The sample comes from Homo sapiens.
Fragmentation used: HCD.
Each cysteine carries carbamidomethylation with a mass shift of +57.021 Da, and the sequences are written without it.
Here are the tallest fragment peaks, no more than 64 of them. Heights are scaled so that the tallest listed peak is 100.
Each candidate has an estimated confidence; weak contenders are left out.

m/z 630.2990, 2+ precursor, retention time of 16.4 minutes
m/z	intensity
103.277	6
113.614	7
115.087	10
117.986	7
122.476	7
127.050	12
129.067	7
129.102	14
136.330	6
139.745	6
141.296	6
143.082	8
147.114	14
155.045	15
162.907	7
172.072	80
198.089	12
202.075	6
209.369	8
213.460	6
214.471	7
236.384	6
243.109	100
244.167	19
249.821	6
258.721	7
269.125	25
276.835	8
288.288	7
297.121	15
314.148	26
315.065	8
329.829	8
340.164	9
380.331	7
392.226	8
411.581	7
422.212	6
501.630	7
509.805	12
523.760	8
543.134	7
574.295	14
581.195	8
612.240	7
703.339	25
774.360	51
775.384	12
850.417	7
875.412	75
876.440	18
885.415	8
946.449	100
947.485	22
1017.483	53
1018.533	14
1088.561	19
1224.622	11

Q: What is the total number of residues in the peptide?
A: 13 residues long.

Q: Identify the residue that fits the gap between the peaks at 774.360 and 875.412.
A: It works out to 101.052, which fits threonine (T) (residue mass 101.048).

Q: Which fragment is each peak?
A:
147.114  y1 +K
244.167  y2 +P
703.339  y6
774.360  y7 +A
875.412  y8 +T
946.449  y9 +A
1017.483  y10 +A
172.072  b2 +GN
243.109  b3 +A
314.148  b4 +A
129.102  y1-H2O
155.045  b2-NH3
297.121  b4-NH3
115.087  internal AA-CO
143.082  internal AA

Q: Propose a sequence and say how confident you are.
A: GNAAATAEENSPK
Estimated probability: 0.99

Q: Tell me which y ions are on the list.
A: y1, y2, y6, y7, y8, y9 and y10.

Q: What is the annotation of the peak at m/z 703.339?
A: The ion y6 gives the peak at m/z 703.339; it corresponds to the last 6 residues (EENSPK), charge 1+.